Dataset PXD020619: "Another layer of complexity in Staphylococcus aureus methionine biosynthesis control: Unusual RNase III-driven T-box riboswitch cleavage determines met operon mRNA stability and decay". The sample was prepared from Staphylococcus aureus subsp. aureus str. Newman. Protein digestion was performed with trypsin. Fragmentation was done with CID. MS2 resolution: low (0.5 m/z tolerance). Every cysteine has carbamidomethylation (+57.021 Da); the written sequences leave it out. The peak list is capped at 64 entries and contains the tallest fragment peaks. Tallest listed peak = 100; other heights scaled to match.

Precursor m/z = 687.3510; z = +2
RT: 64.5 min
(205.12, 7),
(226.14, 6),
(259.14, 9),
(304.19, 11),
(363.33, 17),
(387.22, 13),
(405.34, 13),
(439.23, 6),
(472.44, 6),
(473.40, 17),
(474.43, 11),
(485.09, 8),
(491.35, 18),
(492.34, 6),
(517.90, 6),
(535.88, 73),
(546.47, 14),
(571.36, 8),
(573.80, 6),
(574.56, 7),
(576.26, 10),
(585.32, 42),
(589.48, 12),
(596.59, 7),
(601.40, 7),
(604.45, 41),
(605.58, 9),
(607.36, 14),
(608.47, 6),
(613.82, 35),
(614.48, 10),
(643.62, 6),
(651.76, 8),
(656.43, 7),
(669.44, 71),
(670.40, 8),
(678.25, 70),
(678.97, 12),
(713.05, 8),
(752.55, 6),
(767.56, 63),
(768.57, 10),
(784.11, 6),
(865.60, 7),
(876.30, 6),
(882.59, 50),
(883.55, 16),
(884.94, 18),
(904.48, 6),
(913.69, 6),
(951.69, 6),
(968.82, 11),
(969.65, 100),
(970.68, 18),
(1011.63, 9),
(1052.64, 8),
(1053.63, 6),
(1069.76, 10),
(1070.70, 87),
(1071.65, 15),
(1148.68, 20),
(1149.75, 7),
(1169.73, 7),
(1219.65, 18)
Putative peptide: FGVTSDYLQHAK[Label:13C(6)15N(2)] (confidence 0.99)
Mods: a heavy SILAC label on K12
Elemental formula: C56[13C]6H92N14[15N]2O19
Share of listed intensity explained: 73%
Bonds covered: 11 of 11
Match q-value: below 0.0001
Organism: Staphylococcus aureus
Order not shown by the fragments: none
What each peak is:
y8: 969.65
y9: 1070.70
y9^2: 535.88
precursor-H2O^2: 678.25
y6: 767.56
y7: 882.59
y10^2: 585.32
y5: 604.45
y11^2: 613.82
b10: 1148.68
b11: 1219.65
y8 13C: 970.68
y4: 491.35
y4-H2O: 473.40
y3: 363.33
b8: 883.55
y9 13C: 1071.65
b6: 607.36
b4-H2O: 387.22
b4: 405.34
b6-H2O: 589.48
b3: 304.19
y6 13C: 768.57
b9: 1011.63
y5 13C: 605.58
y9-H2O: 1052.64
b10 13C: 1149.75
y10: 1169.73
b2: 205.12
b5: 492.34
b7-H2O: 752.55
b6 13C: 608.47
y8-H2O: 951.69
y2: 226.14